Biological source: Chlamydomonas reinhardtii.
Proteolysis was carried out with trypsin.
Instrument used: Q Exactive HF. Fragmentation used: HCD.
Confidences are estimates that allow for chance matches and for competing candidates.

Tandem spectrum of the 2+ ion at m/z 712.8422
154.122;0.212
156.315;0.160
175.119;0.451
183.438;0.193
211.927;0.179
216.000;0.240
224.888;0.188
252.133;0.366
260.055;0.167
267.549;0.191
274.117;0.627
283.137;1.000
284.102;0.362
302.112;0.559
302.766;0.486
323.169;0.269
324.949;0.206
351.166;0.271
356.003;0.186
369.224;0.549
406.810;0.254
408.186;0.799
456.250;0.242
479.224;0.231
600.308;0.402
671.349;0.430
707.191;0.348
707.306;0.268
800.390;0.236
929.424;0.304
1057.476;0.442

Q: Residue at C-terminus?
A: R (arginine).

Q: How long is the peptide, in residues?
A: A total of 15 residues.

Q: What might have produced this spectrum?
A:
* QPAAGAEEAGSSPPR, probability 0.99

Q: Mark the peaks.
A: y1 at 175.119, b4-NH3 at 351.166, y3 at 369.224, b5-NH3 at 408.186, y4 at 456.250, b6-NH3 at 479.224, y6 at 600.308, y7 at 671.349, y8 at 800.390, y9 at 929.424, y11 at 1057.476

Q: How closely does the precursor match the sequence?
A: Compared with the calculated m/z (712.8419), the error amounts to +0.5 ppm.